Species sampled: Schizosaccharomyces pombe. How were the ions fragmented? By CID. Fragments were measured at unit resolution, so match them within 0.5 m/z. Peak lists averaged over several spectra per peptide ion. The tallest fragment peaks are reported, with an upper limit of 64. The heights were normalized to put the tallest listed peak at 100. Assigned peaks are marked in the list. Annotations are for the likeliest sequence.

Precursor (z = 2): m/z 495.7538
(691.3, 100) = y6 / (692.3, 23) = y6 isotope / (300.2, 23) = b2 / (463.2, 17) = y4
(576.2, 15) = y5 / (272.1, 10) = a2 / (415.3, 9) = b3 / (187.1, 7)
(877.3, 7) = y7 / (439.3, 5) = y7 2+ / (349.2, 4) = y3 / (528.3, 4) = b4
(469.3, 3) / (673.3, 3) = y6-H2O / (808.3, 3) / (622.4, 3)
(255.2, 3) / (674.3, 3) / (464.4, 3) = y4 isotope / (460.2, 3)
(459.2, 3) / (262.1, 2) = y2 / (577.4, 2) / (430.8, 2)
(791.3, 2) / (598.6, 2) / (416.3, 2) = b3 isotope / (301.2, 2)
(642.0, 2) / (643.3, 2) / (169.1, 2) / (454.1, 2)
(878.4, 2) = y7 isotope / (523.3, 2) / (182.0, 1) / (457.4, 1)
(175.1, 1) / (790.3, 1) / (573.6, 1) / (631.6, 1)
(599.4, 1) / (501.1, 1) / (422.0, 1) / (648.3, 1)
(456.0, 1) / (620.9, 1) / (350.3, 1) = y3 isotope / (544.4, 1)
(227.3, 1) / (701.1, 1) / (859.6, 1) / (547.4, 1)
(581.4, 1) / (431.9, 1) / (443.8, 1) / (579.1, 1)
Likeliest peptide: LWDLNSSR
Confidence: 0.99
Other contenders: nothing close
Bonds covered: 6 of 7 | Protein: Probable U3 small nucleolar RNA-associated protein 13 (utp13, Q9USN3) | Location: 173-180 | Stretches of unproven order: S7-R8